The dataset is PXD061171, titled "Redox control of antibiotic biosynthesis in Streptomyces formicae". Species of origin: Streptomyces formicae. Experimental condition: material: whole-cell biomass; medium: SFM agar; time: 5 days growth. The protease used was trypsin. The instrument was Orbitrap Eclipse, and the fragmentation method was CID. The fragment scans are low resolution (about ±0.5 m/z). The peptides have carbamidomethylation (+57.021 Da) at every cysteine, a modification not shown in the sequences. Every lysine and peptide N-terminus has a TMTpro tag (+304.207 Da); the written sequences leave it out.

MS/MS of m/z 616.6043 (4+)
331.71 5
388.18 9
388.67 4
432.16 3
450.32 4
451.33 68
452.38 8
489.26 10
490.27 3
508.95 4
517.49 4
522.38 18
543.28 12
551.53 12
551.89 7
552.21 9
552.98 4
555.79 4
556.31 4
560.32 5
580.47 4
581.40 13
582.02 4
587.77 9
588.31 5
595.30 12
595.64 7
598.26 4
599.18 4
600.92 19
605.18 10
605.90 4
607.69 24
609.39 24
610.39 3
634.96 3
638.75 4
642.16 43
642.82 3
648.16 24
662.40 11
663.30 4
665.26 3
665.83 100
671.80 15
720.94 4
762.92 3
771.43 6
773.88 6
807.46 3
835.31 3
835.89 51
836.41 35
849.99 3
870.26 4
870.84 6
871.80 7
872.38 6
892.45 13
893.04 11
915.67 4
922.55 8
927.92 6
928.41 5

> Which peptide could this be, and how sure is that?
ETAGIEIVSHVTELASAK
P(correct): 0.99

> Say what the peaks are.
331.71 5 none
388.18 9 none
388.67 4 none
432.16 3 none
450.32 4 none
451.33 68 y1
452.38 8 y1+i
489.26 10 none
490.27 3 none
508.95 4 none
517.49 4 none
522.38 18 y2
543.28 12 none
551.53 12 none
551.89 7 none
552.21 9 none
552.98 4 none
555.79 4 none
556.31 4 none
560.32 5 none
580.47 4 none
581.40 13 none
582.02 4 none
587.77 9 none
588.31 5 none
595.30 12 none
595.64 7 none
598.26 4 none
599.18 4 none
600.92 19 none
605.18 10 none
605.90 4 none
607.69 24 none
609.39 24 y3
610.39 3 y3+i
634.96 3 none
638.75 4 none
642.16 43 none
642.82 3 none
648.16 24 none
662.40 11 y4-H2O or b10-H2O^2
663.30 4 none
665.26 3 none
665.83 100 none
671.80 15 none
720.94 4 none
762.92 3 none
771.43 6 none
773.88 6 none
807.46 3 none
835.31 3 none
835.89 51 b13^2
836.41 35 none
849.99 3 none
870.26 4 none
870.84 6 none
871.80 7 none
872.38 6 none
892.45 13 none
893.04 11 none
915.67 4 none
922.55 8 y6
927.92 6 none
928.41 5 none

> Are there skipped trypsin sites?
No missed cleavages.

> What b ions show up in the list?
b13.

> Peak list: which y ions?
y1, y2, y3 and y6.